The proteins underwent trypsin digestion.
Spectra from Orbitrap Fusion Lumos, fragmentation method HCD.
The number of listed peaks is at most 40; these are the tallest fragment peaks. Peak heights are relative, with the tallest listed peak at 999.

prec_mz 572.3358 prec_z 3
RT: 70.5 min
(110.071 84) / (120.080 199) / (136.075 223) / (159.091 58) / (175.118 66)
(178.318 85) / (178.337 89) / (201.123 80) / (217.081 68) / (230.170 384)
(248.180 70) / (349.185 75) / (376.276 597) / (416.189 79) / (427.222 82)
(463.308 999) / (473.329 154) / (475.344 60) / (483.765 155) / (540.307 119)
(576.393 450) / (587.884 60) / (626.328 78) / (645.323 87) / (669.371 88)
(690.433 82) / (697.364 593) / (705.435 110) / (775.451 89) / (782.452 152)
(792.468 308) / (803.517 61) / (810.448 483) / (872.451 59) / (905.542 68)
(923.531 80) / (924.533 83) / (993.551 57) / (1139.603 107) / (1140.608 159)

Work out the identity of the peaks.
| m/z | ion |
|---|---|
| 376.276 | y1 +K[TMT6plex] |
| 463.308 | y2 +S |
| 576.393 | y3 +I |
| 705.435 | y4 +E |
| 792.468 | y5 +S |
| 416.189 | b4 |
| 626.328 | b6 +PL |
| 697.364 | b7 +A |
| 349.185 | b7++ |
| 810.448 | b8 +I |
| 923.531 | b9 +L |
| 1139.603 | b11 +SE |
| 669.371 | a7 |
| 782.452 | a8 |
| 201.123 | int. LS |
| 217.081 | int. SE |
| 230.170 | intact tag |
| 924.533 | b9 isotope |

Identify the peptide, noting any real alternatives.
SGRDPLAILSEISK[TMT6plex]
ID confidence: 99%

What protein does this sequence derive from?
Cdc42-interacting protein 4 (TRIP10, Q15642), residues 354 to 367.

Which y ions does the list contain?
y1, y2, y3, y4 and y5.

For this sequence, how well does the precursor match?
Calc. m/z 572.3349, error +1.6 ppm.